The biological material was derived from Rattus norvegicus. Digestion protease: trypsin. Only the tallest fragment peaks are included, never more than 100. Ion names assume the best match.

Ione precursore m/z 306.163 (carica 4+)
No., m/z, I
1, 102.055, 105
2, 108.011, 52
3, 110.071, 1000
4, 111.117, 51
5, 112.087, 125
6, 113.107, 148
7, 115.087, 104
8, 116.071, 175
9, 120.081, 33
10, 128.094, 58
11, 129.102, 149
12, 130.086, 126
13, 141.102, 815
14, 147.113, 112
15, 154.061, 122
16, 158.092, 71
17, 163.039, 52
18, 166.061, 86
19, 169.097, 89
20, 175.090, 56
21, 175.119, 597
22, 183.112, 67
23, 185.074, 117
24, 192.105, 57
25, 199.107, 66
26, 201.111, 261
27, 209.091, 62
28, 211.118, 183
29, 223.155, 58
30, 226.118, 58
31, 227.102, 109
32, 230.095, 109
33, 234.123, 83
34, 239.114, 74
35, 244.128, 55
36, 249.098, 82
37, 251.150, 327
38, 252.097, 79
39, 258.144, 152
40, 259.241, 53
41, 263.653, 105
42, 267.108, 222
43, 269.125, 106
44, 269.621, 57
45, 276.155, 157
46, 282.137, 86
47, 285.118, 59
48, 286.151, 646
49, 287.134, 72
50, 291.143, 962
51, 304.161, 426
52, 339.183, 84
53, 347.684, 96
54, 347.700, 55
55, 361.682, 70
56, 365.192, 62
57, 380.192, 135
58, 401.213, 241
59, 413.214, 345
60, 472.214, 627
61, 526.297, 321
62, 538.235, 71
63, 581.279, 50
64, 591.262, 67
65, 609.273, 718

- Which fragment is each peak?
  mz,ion
175.12,y1 +R
304.16,y2 +E
401.21,y3 +P
201.11,y3²⁺
472.21,b4
609.27,b5 +H
361.68,b6²⁺ +L
158.09,y1-NH3
286.15,y2-H2O
287.13,y2-NH3
192.11,y3-H2O²⁺
211.12,b2-NH3
591.26,b5-H2O
581.28,a5
199.11,internal-PE-CO
209.09,internal-PE-H2O
223.16,internal-HL-CO
227.10,internal-PE
251.15,internal-HL
538.24,internal-REDH
102.06,imm. E
110.07,imm. H
112.09,imm. R-NH3

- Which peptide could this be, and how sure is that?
  1. AREDHLVPER | 0.99

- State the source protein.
  Inter-alpha-trypsin inhibitor heavy chain H3 (Itih3, Q63416), residues 376 to 385.